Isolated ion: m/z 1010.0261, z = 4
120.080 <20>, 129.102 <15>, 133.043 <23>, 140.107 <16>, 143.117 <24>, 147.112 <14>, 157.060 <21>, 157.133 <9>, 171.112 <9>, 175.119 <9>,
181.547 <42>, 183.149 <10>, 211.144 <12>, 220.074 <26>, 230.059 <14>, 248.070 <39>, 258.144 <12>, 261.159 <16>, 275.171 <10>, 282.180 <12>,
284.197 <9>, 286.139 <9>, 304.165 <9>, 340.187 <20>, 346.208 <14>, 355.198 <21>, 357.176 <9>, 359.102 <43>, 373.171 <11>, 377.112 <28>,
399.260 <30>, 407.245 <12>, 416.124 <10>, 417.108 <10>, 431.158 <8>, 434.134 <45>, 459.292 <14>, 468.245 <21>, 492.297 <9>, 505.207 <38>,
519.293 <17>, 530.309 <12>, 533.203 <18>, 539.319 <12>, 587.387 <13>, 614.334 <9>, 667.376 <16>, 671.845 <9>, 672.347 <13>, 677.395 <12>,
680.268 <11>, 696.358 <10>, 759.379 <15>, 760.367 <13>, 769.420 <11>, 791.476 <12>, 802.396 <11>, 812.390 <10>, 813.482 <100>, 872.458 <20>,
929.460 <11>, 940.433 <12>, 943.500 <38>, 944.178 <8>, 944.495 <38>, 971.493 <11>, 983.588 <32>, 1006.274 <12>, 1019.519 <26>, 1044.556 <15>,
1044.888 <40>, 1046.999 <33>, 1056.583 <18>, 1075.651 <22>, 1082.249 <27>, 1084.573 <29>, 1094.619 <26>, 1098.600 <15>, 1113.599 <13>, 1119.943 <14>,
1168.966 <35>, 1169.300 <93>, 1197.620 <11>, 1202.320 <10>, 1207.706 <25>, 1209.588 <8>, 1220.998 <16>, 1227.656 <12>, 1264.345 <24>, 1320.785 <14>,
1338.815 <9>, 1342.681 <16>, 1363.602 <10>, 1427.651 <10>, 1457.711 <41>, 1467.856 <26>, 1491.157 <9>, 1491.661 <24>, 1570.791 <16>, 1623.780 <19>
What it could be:
* C(cam)SEGVFLLTTTPRPVIVEPLEQLDDEDGLPEKLAQK (near certain, 99%)
Modifications: carbamidomethylation on C1
Molecular formula: C178H290N44O60S
Mass error: +0.9 ppm
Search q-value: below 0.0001
Source protein: Splicing factor, proline- and glutamine-rich (SFPQ, P23246)
Location: 431-466
Order taken from the database: C1-S2, P12-E18, P19-Q22, E26-D27, G28-L29, P30-E31
Fragment matches:
- 120.080: immonium F
- 129.102: y1-H2O
- 133.043: a1
- 143.117: int(GL-CO)
- 147.112: y1
- 171.112: int(GL)
- 183.149: int(PL-CO)
- 211.144: int(PL)
- 220.074: a2
- 230.059: b2-H2O
- 248.070: b2
- 258.144: y2-NH3
- 261.159: int(FL)
- 275.171: y2
- 286.139: int(EGV)
- 304.165: int(GVF)
- 340.187: int(EPL)
- 346.208: y3
- 355.198: int(PEK)
- 357.176: int(QLD)
- 359.102: b3-H2O
- 373.171: int(SEGV)
- 377.112: b3
- 407.245: y7(2+)
- 416.124: b4-H2O
- 434.134: b4
- 459.292: y4
- 468.245: int(PLEQ)
- 492.297: y9(2+)
- 505.207: a5
- 533.203: b5
- 539.319: int(PEKLA)
- 587.387: y5
- 614.334: y11(2+)
- 667.376: int(PEKLAQ)
- 671.845: y12(2+)
- 672.347: y12(2+) isotope
- 680.268: b6
- 696.358: int(PLEQLD)
- 813.482: y7
- 943.500: y25(3+)
- 983.588: y9
- 1019.519: y18(2+)
- 1044.556: y28(3+)
- 1044.888: y28(3+) isotope
- 1082.249: y29(3+)
- 1119.943: y30(3+)
- 1168.966: y31(3+)
- 1169.300: y31(3+) isotope
- 1209.588: b11
- 1220.998: y33(3+)
- 1227.656: y11
- 1342.681: y12
- 1457.711: y13
- 1570.791: y14

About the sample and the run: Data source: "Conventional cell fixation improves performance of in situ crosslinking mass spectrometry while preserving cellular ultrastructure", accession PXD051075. The study covers Escherichia coli and Homo sapiens. The sample: strain: A549; material: cells; treatment: 4% formaldehyde fixation; dose: 1 mM labeling reagent; time: 30 min labeling; medium: Ham's F-12K with 10% FBS. The digest was prepared with trypsin. Instrument: Orbitrap Eclipse, HCD.